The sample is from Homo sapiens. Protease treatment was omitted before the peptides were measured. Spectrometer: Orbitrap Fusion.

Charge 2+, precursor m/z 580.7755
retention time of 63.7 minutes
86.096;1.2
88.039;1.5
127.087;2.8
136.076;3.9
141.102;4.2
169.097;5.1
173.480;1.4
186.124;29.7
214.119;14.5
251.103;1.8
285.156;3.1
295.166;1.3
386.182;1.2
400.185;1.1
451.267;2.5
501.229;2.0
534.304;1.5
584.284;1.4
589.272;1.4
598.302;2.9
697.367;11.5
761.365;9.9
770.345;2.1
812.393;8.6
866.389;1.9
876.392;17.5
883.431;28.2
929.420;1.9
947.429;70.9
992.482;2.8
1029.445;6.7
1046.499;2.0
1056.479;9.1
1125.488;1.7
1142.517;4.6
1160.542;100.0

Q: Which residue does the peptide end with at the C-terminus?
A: Residue: leucine or isoleucine (L/I).

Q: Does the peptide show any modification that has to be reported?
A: Yes, this peptide has oxidation on M6.

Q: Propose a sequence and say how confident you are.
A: NVADYM[+15.9949]RYL (prob. 99%)

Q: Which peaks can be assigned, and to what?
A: 86.096 immonium L/I, 88.039 immonium D, 136.076 immonium Y, 186.124 a2, 214.119 b2, 285.156 b3, 295.166 y2, 400.185 b4, 451.267 y3, 534.304 y4-CH4SO, 598.302 y4, 697.367 y5-CH4SO, 761.365 y5, 812.393 y6-CH4SO, 866.389 b7, 876.392 y6, 883.431 y7-CH4SO, 929.420 y7-H2O, 947.429 y7, 1029.445 b8, 1046.499 y8, 1160.542 precursor

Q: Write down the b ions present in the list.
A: b2, b3, b4, b7 and b8.

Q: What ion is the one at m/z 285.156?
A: Ion b3 is the peak at m/z 285.156: the first 3 residues (NVA), charge 1+.